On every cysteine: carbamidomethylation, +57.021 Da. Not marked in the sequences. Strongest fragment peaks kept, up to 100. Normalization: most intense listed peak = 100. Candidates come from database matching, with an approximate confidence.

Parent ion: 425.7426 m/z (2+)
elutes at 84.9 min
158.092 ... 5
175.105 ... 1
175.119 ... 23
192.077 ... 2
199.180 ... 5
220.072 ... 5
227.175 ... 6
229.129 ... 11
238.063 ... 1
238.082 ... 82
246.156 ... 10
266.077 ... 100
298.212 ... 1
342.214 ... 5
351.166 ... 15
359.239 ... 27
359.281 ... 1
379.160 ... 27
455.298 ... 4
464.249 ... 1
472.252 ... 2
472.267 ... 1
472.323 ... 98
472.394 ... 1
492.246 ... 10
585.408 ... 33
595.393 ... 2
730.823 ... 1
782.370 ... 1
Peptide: QYSLIAR (0.45); alternatively QYSLLAR (0.45)
Ion assignments (top candidate): 158.09: y1-NH3; 175.12: y1; 199.18: internal LI-CO; 227.18: internal LI; 229.13: y2-NH3; 246.16: y2; 298.21: internal LIA; 342.21: y3-NH3; 351.17: a3; 359.24: y3; 379.16: b3; 455.30: y4-NH3; 464.25: a4; 472.32: y4; 492.25: b4

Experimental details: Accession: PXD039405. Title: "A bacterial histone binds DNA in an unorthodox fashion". The study tests whether the histone-fold protein Bd0055 is an abundant chromatin component in the predatory bacterium Bdellovibrio bacteriovorus. Label-free proteomics was done on whole cell extracts of attack-phase cells and on sucrose-gradient fractions (soluble top fraction versus nucleoid fraction) to measure protein abundance and nucleoid enrichment. This deposit holds whole cell extract runs and top-fraction runs, each in duplicate. Conditions of this sample: organism: Bdellovibrio bacteriovorus; material: cells; extract: whole cell extract; method: Q Exactive, HCD, 120 min gradient. The digesting enzyme was trypsin. Precursor fragmentation: HCD.